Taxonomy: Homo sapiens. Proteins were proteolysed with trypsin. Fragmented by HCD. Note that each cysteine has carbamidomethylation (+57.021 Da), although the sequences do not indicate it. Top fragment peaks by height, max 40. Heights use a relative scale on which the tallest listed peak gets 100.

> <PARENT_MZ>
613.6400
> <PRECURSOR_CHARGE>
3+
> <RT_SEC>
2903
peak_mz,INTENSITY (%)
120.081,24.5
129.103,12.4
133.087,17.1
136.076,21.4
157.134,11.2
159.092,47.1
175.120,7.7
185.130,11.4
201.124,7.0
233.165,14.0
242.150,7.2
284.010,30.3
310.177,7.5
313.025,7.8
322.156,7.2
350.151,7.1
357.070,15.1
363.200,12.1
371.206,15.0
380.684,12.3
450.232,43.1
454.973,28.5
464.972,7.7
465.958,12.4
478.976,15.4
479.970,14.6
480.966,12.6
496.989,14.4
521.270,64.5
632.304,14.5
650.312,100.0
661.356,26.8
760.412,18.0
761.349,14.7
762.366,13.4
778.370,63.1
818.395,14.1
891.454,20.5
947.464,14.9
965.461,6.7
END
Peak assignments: 136.076 is Y immonium | 157.134 is a2 | 159.092 is W immonium | 175.120 is y1 | 185.130 is b2 | 242.150 is int QL | 322.156 is int WY-CO | 350.151 is int WY | 363.200 is y3 | 371.206 is b3 | 380.684 is y7-H2O^2+ | 450.232 is y4 | 521.270 is y5 | 632.304 is y6-H2O | 650.312 is y6 | 761.349 is y7-NH3 | 778.370 is y7 | 818.395 is y14-H2O^2+ | 891.454 is y8 | 947.464 is b8
Best match: LAWYLDGQLQEASTSR at M+1 (very likely, 90%)
Explained intensity: 62%
Protein match: Transmembrane protein 25 (TMEM25, Q86YD3)
Position in protein: 63-78
Neutral mass: 1837.898 Da (M+1 peak)
Order not fixed by the main ion series: L1-A2, Y4-Q8, T14-S15